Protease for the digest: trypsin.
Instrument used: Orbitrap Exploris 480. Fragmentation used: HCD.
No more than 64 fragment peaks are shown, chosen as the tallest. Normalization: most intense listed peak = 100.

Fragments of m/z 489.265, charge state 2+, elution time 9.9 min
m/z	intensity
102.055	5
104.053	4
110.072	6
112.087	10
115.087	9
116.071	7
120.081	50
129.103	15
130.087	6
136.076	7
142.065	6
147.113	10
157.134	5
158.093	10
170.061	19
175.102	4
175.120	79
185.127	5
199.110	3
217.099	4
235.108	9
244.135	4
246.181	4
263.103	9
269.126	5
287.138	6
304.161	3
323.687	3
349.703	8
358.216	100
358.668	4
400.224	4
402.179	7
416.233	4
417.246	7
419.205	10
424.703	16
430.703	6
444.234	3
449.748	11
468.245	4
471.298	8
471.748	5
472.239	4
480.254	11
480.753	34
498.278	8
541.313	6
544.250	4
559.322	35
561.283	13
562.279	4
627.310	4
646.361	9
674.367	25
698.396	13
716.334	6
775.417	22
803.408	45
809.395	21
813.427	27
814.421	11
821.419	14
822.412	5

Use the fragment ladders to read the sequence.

Taking the precursor at m/z 489.265 with its charge of 2+, we get a neutral mass of 976.515 Da.

Take water plus a proton (19.018) as the start and read the y series from the C-terminus:
y1 175.120: +156.102 = R
y2 304.161: +129.041 = E
y3 417.246: +113.085 = L/I
y5 559.322: +142.076 = perhaps A + A
Subtracting the last y ion from MH+: 418.20 = residues not identified by this step

Reading the b ions from the N-terminus, with a proton (1.007) as the start:
b2 263.103: +262.096 = perhaps D + F, or M + M (order unknown)
b3 419.205: +156.102 = R
b5 561.283: +142.078 = perhaps A + A
b6 674.367: +113.084 = L/I
b7 803.408: +129.041 = E
From the end of the b ladder to the whole peptide (MH+, less water): 156.10 = R

So far the sequence reads <gap 262.096>R<gap 142.078>LER, with masses in place of the unread parts. Any L could be I.

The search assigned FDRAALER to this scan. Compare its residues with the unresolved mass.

- FD: calculated 262.095, observed 262.096
- AA: calculated 142.074, observed 142.078
Calculated mass 976.509 Da; observed 976.515 Da.

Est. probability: 0.99
Fragment annotation: 102.055 is imm(E), 112.087 is imm(R-NH3), 120.081 is imm(F), 158.093 is y1-NH3, 175.120 is y1, 235.108 is a2, 263.103 is b2, 287.138 is y2-NH3, 304.161 is y2, 349.703 is y6-NH3++, 358.216 is y6++, 400.224 is y3-NH3, 402.179 is b3-NH3, 417.246 is y3, 419.205 is b3, 472.239 is b4-H2O, 480.254 is prec-H2O++, 480.753 is prec-NH3++, 541.313 is y5-H2O, 544.250 is b5-NH3, 559.322 is y5, 561.283 is b5, 674.367 is b6, 698.396 is y6-NH3, 775.417 is a7, 803.408 is b7, 813.427 is y7-NH3